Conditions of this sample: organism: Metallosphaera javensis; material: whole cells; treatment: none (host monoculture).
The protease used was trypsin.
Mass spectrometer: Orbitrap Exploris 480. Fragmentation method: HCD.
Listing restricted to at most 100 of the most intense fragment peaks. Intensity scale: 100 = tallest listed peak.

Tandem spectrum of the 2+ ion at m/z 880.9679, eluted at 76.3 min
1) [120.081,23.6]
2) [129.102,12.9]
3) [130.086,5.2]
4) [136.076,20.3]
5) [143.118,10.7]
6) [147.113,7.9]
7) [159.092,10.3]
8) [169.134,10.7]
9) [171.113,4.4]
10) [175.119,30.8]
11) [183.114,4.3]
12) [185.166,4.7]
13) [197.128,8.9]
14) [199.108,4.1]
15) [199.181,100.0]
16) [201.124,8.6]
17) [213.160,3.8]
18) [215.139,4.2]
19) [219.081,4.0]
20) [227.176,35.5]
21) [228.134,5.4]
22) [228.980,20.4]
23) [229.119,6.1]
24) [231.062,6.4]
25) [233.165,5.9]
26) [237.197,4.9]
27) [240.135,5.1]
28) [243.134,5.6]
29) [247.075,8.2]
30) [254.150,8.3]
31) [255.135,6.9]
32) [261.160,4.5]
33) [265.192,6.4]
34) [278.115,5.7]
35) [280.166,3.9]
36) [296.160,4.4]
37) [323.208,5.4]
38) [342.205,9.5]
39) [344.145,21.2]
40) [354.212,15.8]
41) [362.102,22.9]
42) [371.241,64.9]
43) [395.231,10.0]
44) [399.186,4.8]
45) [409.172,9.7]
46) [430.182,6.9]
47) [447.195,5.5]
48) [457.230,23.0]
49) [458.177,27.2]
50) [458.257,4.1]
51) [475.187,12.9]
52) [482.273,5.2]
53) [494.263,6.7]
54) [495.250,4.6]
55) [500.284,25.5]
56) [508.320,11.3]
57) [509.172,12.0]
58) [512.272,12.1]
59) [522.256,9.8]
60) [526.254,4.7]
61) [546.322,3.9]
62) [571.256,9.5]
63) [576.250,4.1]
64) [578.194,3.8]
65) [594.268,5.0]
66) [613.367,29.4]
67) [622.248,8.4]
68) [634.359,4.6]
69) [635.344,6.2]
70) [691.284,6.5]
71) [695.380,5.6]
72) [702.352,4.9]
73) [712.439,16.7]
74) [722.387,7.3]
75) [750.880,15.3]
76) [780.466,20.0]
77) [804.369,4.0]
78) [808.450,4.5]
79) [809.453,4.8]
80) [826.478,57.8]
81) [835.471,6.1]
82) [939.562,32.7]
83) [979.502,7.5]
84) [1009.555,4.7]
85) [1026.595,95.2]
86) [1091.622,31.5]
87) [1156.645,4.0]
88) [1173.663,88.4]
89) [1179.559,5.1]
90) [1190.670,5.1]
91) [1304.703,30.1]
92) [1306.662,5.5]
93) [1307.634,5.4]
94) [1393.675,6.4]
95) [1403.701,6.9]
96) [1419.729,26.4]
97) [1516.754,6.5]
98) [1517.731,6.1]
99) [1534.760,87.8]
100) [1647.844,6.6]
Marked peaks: -
Interpretation: unidentified
Precursor neutral mass: 1759.921 Da